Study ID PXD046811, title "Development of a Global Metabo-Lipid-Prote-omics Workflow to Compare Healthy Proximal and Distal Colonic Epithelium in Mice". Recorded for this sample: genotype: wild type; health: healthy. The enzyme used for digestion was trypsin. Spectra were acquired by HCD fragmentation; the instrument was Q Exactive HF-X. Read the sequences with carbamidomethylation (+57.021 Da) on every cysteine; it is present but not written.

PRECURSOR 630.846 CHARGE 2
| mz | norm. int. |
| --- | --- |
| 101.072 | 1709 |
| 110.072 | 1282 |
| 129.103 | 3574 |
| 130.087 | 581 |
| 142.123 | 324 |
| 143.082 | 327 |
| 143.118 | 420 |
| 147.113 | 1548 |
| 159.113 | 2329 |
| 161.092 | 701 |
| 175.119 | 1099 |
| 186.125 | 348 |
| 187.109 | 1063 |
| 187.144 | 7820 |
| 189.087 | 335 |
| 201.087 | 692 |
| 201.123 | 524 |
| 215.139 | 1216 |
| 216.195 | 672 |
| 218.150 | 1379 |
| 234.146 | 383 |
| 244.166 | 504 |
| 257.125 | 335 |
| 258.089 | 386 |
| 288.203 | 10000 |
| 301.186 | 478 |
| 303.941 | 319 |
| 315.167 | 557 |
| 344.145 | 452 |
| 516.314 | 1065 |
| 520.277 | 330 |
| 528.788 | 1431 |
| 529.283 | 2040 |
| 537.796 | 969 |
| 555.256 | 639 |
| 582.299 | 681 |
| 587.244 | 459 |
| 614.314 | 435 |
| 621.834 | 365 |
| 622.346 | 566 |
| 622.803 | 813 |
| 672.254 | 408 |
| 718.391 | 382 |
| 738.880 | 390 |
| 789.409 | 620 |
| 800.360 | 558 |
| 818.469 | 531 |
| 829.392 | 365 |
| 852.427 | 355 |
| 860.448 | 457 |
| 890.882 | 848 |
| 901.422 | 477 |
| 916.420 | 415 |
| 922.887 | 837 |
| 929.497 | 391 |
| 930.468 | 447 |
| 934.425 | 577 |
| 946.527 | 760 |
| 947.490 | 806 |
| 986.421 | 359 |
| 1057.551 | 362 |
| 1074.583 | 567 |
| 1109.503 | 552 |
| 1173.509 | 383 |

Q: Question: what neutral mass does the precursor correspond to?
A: Neutral mass = 2 × (m/z − 1.00728) = 1259.677 Da.

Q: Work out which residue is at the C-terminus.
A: K (lysine).

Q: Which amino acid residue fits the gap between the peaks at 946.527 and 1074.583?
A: Here the gap is 128.056, a match for glutamine (Q) with its residue mass of 128.059.

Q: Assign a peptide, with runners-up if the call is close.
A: SVQQEKETIAK, probability 99%

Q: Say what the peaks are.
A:
* 101.072 = immonium Q
* 129.103 = y_1-H2O
* 130.087 = y_1-NH3
* 147.113 = y_1
* 159.113 = a_2
* 187.109 = b_2
* 201.123 = y_2-NH3
* 218.150 = y_2
* 315.167 = b_3
* 528.788 = y_9-H2O++
* 529.283 = y_9-NH3++
* 537.796 = y_9++
* 621.834 = prec-H2O++
* 818.469 = y_7
* 929.497 = y_8-NH3
* 930.468 = b_8
* 946.527 = y_8
* 1057.551 = y_9-NH3
* 1074.583 = y_9

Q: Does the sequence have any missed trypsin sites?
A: missed=1; after K6.

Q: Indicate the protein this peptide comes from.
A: ATP synthase peripheral stalk subunit b, mitochondrial (Atp5pb, Q9CQQ7), residues 228 to 238.

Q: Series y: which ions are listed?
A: y1, y2, y7, y8 and y9.